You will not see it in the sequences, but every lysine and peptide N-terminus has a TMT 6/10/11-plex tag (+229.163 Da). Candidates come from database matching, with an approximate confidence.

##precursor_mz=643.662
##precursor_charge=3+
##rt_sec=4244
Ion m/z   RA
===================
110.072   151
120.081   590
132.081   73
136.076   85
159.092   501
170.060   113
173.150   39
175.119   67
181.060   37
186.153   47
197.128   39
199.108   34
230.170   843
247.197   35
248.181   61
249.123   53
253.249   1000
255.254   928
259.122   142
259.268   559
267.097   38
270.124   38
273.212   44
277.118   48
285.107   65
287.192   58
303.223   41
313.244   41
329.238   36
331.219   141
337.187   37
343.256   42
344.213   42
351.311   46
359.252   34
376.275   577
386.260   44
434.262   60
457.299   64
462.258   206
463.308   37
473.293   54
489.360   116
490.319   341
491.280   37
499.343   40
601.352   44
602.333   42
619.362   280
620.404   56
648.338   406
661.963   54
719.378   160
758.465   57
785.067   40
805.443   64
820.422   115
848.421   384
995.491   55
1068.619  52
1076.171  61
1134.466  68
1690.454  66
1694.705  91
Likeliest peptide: TMWAEFEWENK
Assignment confidence: 0.99
Backbone bonds with an ion: 10 of 10 | Measured neutral mass: 1927.964 Da
Labelled peaks: 120.081 = immonium F | 159.092 = immonium W | 230.170 = intact tag | 249.123 = int. EF-CO | 277.118 = int. EF | 303.223 = a(1) | 331.219 = b(1) | 359.252 = y(1)-NH3 | 376.275 = y(1) | 434.262 = a(2) | 462.258 = b(2) | 473.293 = y(2)-NH3 | 490.319 = y(2) | 601.352 = y(3)-H2O | 602.333 = y(3)-NH3 | 619.362 = y(3) | 648.338 = b(3) | 719.378 = b(4) | 805.443 = y(4) | 820.422 = a(5) | 848.421 = b(5) | 995.491 = b(6)

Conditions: Sampled organism(s): Lathyrus oleraceus subsp. oleraceus. The sample: material: seed protein isolate. Protein digestion was performed with trypsin. The instrument was Q Exactive.